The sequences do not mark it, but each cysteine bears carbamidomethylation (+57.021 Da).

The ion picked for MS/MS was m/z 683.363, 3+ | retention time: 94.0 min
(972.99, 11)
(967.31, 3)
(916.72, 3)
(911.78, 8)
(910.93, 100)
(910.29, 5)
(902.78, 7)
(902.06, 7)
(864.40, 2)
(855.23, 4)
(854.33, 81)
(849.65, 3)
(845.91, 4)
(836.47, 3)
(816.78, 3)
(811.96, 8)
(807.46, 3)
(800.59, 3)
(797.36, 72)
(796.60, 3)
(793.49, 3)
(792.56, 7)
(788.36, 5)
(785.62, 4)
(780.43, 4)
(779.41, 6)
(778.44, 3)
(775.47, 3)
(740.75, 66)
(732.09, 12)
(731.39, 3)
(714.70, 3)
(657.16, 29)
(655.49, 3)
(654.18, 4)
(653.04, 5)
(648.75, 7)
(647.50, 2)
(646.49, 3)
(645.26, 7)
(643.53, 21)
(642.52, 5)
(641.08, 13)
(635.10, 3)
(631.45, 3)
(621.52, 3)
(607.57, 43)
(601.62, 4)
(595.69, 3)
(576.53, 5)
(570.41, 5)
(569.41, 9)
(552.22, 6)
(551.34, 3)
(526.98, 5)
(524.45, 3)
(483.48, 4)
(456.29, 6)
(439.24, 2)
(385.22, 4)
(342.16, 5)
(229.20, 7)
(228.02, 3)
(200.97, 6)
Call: DILNIQAEVSTENHVPLR (confidence 0.99)
PTMs: none
Molecular formula: C88H146N26O30
Calculated mass: 2047.0698 Da
Explained intensity: 66%
Bonds covered: 10 of 17
Protein match: Zona pellucida sperm-binding protein 3 (ZP3, P79762)
Protein positions: 206-223
Residues the ladder does not order: D1-I2, Q6-A7, S10-T11, H14-R18
Identified fragments: b2 229.20, b3 342.16, b4 456.29, y9^2 526.98, b5-H2O 551.34, b5 569.41, y10^2 576.53, y16^3 607.57, y5 621.52, y11^2 641.08, b12^2 657.16, y13^2 740.75, y14^2 797.36, y15^2 854.33, y7 864.40, y16^2 910.93

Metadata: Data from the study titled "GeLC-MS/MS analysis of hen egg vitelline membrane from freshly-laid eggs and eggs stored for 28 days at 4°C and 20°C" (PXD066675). Sample from Gallus gallus. The sample: strain: Lohmann Tradition laying hens; material: egg vitelline membrane; time: 28 days storage; treatment: storage at 4 °C. The protease used was trypsin. The data come from LTQ Orbitrap Velos. The fragment scans are low resolution (about ±0.5 m/z).